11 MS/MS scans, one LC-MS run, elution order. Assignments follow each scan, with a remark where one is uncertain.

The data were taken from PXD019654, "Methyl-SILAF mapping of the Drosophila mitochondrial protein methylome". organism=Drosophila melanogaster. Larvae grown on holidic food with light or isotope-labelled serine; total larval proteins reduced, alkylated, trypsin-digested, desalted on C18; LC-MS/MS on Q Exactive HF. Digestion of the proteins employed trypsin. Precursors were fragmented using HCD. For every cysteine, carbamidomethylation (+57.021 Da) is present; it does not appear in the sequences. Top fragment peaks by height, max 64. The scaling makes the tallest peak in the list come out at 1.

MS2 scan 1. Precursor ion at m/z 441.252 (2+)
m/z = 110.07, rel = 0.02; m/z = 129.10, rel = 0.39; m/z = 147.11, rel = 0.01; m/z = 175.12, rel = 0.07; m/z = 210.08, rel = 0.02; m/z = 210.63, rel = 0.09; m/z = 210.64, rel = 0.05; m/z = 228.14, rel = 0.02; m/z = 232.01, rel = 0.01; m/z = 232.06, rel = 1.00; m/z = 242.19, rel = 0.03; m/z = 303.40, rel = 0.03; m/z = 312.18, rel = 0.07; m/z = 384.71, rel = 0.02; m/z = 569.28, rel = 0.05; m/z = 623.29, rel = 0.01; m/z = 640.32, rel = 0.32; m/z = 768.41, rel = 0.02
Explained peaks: 110.07 imm(H) | 175.12 y1 | 242.19 b2 | 312.18 y2 | 384.71 y6²⁺ | 569.28 y4 | 623.29 y5-NH3 | 640.32 y5 | 768.41 y6
Likeliest peptide: LKAQEHR (fairly confident)
Modifications: none
Matched intensity: 28%
Protein: ATPase family AAA domain-containing protein 3A homolog (bor, Q9VEX6)
Residues: 219-225
Order not fixed by the main ion series: Q4-E5

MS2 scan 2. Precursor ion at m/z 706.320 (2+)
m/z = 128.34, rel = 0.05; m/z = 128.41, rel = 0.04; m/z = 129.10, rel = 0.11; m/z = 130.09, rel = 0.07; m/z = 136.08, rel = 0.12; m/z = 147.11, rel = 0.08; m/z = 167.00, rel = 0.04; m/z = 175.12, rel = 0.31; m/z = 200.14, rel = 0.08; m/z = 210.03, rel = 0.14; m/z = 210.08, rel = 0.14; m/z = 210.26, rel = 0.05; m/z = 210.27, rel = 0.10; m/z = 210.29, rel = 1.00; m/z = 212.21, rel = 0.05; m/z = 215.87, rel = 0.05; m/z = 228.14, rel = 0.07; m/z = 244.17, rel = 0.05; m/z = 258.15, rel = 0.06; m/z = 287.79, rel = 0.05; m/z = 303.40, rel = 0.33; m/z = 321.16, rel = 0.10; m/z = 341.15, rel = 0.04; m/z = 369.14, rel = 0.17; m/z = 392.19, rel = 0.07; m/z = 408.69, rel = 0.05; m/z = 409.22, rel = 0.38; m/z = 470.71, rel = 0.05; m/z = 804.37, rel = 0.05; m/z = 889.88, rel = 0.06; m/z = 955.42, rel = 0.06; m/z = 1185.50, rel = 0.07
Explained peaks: -
Likeliest peptide: no confident match

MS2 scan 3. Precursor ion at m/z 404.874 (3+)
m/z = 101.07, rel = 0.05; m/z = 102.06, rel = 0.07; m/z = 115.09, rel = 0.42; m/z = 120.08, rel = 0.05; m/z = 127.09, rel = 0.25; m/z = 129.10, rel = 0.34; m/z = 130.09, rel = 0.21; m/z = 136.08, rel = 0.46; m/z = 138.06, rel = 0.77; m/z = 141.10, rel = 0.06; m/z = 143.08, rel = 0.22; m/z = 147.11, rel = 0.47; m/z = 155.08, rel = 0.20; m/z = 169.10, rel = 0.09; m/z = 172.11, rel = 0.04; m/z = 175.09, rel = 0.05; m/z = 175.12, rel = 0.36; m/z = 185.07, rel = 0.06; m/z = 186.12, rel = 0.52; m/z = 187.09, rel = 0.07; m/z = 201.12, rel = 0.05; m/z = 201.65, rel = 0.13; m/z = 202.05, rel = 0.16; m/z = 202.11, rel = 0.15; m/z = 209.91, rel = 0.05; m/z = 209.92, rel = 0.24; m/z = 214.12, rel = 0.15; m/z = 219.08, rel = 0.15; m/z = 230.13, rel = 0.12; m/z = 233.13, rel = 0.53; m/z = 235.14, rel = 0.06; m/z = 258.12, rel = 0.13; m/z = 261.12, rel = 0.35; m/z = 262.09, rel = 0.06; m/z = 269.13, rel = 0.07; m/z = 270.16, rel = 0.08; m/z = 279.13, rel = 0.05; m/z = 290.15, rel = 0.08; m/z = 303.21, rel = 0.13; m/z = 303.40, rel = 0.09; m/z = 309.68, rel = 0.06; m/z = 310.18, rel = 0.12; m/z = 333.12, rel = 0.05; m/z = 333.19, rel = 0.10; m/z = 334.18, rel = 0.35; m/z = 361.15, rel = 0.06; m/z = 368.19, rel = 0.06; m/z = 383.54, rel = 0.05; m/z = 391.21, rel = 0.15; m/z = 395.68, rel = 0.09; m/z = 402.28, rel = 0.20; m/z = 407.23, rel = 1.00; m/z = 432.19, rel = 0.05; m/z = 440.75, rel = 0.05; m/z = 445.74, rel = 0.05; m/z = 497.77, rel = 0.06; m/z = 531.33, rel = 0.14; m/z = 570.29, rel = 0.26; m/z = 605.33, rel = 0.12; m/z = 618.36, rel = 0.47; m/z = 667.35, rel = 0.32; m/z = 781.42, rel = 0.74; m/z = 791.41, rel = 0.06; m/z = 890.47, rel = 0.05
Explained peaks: 102.06 imm(E) | 136.08 imm(Y) | 155.08 b2-CH4SO | 175.12 y1 | 201.65 y3²⁺ | 219.08 b2 | 269.13 b3-CH4SO | 303.21 y2 | 309.68 y5²⁺ | 333.12 b3 | 361.15 int M[Oxidation]NV | 368.19 b4-CH4SO | 383.54 prec-CH4SO³⁺ | 391.21 y6²⁺ | 402.28 y3 | 432.19 b4 | 440.75 y7²⁺ | 497.77 y8²⁺ | 531.33 y4 | 618.36 y5 | 781.42 y6
Likeliest peptide: AM[Oxidation]NVYSEVKR (confident)
Modifications: oxidation on M2
Matched intensity: 30%
Protein: ATP synthase subunit b, mitochondrial (ATPsynB, Q94516)
Residues: 176-185
Order not fixed by the main ion series: A1-M2

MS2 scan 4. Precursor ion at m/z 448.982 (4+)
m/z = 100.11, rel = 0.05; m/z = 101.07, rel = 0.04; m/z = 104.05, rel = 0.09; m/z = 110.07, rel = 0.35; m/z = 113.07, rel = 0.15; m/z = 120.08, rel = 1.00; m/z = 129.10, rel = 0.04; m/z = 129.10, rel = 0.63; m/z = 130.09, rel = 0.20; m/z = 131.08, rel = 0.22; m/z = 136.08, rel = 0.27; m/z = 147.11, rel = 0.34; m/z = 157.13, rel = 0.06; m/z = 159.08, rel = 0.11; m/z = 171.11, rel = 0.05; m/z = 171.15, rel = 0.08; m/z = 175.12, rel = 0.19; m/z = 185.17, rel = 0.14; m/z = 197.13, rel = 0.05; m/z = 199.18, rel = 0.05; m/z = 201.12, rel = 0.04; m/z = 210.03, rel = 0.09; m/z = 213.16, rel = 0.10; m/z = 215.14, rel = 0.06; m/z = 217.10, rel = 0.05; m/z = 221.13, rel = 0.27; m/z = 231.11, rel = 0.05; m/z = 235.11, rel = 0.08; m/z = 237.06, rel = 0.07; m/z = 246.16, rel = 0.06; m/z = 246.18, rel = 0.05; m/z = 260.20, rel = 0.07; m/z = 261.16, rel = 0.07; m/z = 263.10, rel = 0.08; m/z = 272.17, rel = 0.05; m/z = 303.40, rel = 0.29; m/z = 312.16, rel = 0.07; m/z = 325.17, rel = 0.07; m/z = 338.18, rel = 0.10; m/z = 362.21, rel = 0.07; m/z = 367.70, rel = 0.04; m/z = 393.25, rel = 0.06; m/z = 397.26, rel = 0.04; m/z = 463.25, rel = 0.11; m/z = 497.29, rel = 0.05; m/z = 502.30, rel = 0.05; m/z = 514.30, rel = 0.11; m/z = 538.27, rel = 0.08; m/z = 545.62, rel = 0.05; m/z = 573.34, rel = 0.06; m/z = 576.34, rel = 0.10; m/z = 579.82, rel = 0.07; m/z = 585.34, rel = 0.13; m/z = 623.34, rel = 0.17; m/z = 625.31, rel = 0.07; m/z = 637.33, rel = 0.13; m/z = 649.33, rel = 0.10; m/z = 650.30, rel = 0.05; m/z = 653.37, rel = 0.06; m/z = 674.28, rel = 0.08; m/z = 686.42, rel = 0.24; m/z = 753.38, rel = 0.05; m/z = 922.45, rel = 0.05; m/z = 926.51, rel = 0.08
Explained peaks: 110.07 imm(H) | 120.08 imm(F) | 129.10 y1-H2O | 130.09 y1-NH3 | 131.08 y2²⁺ | 147.11 y1 | 159.08 b2 | 261.16 y2 | 362.21 y3 | 463.25 y4 | 545.62 y15³⁺ | 576.34 y5 | 926.51 y9
Likeliest peptide: GTFDNGFKGGVHITTNK (fairly confident)
Modifications: none
Matched intensity: 42%
Protein: Succinate--CoA ligase [GDP-forming] subunit beta, mitochondrial (ScsbetaG, Q9V470)
Residues: 79-95
Order not fixed by the main ion series: G1-T2, F3-K8, G9-H12

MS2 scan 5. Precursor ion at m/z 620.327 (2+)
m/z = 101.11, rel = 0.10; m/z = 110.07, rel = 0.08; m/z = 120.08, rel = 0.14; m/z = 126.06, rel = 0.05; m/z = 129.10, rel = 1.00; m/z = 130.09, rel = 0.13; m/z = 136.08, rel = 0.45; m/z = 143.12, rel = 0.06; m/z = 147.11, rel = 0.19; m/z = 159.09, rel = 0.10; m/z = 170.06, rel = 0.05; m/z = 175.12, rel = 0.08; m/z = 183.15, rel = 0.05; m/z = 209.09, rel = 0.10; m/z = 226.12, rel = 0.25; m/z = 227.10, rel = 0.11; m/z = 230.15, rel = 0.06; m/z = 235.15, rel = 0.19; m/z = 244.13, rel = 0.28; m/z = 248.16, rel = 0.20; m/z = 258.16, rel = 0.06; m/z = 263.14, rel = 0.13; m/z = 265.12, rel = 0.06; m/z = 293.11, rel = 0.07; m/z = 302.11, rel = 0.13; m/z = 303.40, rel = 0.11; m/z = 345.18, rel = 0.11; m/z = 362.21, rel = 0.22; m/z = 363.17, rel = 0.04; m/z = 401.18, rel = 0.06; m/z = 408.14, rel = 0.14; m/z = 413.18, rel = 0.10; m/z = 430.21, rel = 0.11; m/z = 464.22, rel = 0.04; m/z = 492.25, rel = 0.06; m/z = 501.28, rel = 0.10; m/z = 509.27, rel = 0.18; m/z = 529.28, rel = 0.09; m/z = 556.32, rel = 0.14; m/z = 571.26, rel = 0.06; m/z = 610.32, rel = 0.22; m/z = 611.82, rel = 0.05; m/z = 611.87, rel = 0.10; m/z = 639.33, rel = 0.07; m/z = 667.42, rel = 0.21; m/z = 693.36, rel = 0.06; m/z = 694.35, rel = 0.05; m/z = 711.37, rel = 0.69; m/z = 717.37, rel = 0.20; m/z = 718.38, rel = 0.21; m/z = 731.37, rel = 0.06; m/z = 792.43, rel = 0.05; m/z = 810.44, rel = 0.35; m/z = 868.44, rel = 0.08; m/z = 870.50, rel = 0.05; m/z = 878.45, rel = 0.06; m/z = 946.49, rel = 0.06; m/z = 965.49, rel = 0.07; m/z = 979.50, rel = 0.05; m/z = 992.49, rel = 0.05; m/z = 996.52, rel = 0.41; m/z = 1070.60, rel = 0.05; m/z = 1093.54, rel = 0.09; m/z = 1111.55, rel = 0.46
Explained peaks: 101.11 a1 | 120.08 imm(F) | 129.10 y1-H2O | 130.09 y1-NH3 | 147.11 y1 | 159.09 imm(W) | 226.12 b2-H2O | 227.10 b2-NH3 | 230.15 y2-H2O | 244.13 b2 | 248.16 y2 | 302.11 int DW | 345.18 y3-NH3 | 362.21 y3 | 363.17 int TFN | 401.18 int DWV | 413.18 b3-NH3 | 430.21 b3 | 464.22 int TTFN | 492.25 y4-NH3 | 501.28 a4 | 509.27 y4 | 529.28 b4 | 610.32 y5 | 611.82 prec-NH3²⁺ | 693.36 y6-H2O | 694.35 y6-NH3 | 711.37 y6 | 731.37 b6 | 792.43 y7-H2O | 810.44 y7 | 878.45 b7 | 979.50 y8-NH3 | 992.49 b8 | 996.52 y8 | 1093.54 b9 | 1111.55 y9
Likeliest peptide: KDWVTTFNTK (confident)
Modifications: none
Matched intensity: 68%
Order not fixed by the main ion series: none

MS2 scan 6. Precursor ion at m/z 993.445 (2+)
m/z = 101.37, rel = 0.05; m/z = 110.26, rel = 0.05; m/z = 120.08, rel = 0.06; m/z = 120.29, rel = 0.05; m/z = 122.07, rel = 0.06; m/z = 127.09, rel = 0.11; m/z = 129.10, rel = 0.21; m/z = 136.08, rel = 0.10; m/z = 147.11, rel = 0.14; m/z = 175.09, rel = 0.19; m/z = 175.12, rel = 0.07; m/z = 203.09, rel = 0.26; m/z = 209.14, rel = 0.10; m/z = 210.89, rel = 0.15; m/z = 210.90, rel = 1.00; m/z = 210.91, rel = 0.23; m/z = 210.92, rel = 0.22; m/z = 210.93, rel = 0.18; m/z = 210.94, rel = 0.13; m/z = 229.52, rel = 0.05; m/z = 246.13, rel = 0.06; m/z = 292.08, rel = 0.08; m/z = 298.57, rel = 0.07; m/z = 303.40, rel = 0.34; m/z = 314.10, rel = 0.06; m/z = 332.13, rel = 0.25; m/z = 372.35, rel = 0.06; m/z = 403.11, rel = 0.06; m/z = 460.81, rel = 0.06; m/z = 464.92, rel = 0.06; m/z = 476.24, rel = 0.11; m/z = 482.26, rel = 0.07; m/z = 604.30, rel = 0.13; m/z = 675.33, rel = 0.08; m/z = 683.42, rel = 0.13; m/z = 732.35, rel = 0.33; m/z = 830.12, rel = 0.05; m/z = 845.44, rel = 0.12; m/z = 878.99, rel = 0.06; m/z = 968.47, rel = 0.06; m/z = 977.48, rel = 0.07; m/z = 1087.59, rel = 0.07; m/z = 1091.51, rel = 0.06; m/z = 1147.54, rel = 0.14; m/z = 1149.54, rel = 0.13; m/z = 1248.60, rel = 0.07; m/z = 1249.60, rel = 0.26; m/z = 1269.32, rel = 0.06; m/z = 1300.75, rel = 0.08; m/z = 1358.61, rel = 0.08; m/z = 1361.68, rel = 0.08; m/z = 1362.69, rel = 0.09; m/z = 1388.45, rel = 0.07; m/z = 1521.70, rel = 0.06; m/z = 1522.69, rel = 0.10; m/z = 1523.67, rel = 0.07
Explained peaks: -
Likeliest peptide: no reliable match

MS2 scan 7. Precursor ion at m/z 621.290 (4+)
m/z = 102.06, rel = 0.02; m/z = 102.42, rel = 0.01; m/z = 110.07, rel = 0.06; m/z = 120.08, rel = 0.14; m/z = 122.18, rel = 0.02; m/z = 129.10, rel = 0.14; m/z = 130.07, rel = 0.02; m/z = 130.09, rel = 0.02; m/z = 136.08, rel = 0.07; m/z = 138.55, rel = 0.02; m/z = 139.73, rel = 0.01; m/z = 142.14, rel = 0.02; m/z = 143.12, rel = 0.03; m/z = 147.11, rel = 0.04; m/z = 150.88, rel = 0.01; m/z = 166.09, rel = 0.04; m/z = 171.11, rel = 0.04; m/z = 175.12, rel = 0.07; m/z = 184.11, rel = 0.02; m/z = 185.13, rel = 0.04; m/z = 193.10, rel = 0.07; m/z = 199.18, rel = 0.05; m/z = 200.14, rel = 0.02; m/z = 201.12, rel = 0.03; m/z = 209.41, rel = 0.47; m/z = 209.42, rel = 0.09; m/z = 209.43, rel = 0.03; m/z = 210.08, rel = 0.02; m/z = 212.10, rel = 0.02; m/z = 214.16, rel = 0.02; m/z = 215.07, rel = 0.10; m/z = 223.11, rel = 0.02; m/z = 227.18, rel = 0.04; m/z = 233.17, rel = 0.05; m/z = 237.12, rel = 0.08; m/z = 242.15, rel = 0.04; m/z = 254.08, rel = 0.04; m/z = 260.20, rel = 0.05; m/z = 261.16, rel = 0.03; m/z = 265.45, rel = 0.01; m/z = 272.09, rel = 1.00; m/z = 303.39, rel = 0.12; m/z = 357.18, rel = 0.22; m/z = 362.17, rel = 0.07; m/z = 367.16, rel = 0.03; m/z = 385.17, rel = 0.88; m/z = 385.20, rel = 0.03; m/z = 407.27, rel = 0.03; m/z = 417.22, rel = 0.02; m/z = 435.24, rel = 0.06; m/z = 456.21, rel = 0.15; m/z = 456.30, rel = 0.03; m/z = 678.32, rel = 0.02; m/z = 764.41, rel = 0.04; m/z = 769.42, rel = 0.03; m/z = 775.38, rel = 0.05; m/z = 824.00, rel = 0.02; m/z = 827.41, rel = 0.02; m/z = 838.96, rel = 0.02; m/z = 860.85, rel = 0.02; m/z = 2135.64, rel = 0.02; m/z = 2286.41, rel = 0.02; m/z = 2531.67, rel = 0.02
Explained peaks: -
Likeliest peptide: none found

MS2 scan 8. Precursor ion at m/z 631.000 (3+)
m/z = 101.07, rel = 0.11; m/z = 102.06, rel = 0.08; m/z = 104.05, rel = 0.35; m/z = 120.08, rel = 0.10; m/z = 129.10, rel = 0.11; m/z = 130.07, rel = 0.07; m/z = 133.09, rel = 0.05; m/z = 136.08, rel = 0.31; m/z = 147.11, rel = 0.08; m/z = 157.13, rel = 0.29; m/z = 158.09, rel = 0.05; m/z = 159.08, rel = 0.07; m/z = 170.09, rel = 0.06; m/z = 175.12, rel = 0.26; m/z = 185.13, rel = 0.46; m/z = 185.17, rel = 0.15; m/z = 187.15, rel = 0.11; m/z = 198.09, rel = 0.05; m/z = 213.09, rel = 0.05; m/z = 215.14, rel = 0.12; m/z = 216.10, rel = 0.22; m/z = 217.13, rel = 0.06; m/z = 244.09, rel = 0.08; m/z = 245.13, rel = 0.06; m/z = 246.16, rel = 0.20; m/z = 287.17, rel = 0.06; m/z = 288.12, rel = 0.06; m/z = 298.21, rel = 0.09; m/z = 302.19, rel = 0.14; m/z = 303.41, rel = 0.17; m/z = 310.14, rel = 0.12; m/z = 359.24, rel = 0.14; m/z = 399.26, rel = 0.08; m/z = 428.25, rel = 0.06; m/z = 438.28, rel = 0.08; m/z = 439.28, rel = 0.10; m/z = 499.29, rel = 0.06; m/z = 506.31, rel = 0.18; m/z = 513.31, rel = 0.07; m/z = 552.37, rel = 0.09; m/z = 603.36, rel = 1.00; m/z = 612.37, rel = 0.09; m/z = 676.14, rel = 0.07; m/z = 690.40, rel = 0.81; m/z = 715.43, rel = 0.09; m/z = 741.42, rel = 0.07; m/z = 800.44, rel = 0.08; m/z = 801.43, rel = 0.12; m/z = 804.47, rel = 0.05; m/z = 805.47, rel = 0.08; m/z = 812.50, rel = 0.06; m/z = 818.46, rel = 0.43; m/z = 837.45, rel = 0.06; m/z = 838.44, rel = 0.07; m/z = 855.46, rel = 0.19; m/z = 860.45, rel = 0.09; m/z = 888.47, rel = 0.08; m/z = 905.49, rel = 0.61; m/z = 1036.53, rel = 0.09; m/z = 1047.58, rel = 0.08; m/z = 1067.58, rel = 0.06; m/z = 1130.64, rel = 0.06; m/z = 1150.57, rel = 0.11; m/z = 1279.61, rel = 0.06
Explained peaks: 101.07 imm(Q) | 102.06 imm(E) | 104.05 imm(M) | 120.08 imm(F) | 157.13 a2 | 158.09 y1-NH3 | 159.08 int TG | 175.12 y1 | 185.13 b2 | 187.15 int LT-CO | 198.09 int SQ-H2O | 215.14 int LT | 216.10 int SQ | 217.13 int PF-CO | 244.09 int EN | 245.13 int PF | 246.16 y2 | 298.21 b3 | 302.19 y5²⁺ | 359.24 y3 | 399.26 b4 | 438.28 b5-H2O | 506.31 y4 | 513.31 b6 | 603.36 y5 | 612.37 b7 | 690.40 y6 | 741.42 b8 | 800.44 y7-H2O | 801.43 y7-NH3 | 818.46 y7 | 837.45 b9-H2O | 838.44 b9-NH3 | 855.46 b9 | 888.47 y8-NH3 | 905.49 y8 | 1036.53 y9 | 1150.57 y10 | 1279.61 y11
Likeliest peptide: IALTGGVENMSQSPFIAR (confident)
Modifications: none
Matched intensity: 77%
Protein: HL08109p (Acaa, Q9VL70)
Residues: 115-132
Order not fixed by the main ion series: I1-A2

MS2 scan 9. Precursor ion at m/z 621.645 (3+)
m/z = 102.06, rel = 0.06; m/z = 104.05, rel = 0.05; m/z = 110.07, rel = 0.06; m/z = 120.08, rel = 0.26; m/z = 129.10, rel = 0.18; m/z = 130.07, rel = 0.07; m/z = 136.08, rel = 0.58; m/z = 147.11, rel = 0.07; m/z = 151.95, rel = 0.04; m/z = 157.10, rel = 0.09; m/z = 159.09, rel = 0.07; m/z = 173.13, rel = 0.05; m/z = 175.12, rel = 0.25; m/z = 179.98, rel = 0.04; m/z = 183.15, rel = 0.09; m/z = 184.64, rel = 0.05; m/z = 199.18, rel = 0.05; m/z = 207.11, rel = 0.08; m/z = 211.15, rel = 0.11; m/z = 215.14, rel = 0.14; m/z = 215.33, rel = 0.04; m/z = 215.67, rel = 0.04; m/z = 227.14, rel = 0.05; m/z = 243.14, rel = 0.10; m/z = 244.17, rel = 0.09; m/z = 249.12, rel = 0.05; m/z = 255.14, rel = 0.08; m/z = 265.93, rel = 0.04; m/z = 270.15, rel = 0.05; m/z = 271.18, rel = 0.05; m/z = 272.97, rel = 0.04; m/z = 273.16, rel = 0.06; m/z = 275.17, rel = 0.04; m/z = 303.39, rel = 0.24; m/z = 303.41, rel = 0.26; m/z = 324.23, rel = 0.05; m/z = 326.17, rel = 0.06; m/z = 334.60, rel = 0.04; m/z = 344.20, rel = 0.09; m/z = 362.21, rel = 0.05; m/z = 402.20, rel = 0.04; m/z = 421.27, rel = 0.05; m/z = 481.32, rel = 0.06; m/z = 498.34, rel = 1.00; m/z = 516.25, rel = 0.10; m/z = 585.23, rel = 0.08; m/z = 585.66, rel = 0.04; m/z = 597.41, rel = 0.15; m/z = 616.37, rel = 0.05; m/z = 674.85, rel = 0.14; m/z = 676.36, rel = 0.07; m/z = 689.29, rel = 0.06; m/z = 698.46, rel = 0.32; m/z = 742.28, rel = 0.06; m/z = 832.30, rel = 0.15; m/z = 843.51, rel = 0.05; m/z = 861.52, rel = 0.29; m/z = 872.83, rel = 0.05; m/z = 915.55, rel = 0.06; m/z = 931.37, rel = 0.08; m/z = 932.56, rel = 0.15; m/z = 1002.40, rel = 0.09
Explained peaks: 102.06 imm(E) | 136.08 imm(Y) | 157.10 a2 | 159.09 imm(W) | 175.12 y1 | 183.15 int PL-CO | 211.15 int PL | 271.18 y2-NH3 | 324.23 int PLI | 481.32 y4-NH3 | 498.34 y4 | 585.23 int PGWDE | 597.41 y5 | 698.46 y6 | 832.30 b7 | 843.51 y7-H2O | 861.52 y7 | 931.37 b8 | 932.56 y8 | 1002.40 b9
Likeliest peptide: SPGWDECVAYTVPLIR (fairly confident)
Modifications: only the fixed ones
Matched intensity: 53%
Protein: Protein NipSnap (Nipsnap, Q9VXK0)
Residues: 242-257
Order not fixed by the main ion series: S1-C7, P13-I15

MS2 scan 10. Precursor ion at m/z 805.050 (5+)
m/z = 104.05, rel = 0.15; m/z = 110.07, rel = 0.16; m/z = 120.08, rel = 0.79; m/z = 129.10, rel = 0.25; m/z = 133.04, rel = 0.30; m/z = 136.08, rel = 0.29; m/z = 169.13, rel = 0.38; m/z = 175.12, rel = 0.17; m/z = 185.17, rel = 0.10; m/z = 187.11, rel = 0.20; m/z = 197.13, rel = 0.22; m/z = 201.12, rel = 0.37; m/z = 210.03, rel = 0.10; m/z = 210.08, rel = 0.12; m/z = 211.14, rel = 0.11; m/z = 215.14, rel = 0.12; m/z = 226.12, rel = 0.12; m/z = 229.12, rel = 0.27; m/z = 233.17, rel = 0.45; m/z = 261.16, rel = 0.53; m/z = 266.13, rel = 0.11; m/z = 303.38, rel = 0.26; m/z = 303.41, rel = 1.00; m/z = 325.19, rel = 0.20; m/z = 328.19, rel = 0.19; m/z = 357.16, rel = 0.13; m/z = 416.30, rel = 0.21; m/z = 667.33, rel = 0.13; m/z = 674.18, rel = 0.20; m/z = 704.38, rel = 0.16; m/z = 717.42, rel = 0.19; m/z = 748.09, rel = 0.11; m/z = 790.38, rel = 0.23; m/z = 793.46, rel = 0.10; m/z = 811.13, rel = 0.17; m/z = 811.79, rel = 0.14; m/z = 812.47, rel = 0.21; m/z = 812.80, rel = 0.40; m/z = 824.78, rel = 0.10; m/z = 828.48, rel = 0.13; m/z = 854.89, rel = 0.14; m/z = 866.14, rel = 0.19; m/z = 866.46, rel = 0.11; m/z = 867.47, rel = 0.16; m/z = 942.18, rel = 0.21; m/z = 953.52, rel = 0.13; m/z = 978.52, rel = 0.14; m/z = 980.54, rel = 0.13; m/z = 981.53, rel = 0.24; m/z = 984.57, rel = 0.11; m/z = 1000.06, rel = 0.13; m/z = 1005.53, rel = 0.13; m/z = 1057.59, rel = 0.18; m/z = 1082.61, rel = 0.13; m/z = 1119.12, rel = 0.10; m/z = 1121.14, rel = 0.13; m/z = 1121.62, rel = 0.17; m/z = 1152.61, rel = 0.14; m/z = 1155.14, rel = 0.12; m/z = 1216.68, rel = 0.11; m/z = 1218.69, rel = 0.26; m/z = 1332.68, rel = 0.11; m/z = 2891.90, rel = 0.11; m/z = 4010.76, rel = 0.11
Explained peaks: -
Likeliest peptide: no reliable match

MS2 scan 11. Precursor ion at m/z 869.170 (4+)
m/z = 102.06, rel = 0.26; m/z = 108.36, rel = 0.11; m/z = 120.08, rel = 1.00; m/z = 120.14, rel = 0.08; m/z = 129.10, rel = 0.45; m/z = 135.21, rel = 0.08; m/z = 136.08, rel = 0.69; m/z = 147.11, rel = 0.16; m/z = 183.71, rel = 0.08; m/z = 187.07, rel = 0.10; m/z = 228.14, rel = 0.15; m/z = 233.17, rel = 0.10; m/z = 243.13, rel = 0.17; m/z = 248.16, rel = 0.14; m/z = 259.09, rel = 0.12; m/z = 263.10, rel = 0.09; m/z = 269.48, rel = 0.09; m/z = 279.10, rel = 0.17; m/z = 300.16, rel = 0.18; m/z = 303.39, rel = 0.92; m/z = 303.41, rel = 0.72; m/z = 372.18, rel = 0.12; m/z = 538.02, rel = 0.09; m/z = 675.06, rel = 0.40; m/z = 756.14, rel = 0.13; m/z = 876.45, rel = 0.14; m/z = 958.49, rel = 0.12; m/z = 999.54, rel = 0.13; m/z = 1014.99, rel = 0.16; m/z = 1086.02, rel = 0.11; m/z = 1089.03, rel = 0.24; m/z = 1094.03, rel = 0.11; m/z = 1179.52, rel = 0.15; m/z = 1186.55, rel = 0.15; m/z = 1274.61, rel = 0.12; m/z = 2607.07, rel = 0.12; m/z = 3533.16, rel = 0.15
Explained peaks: -
Likeliest peptide: none found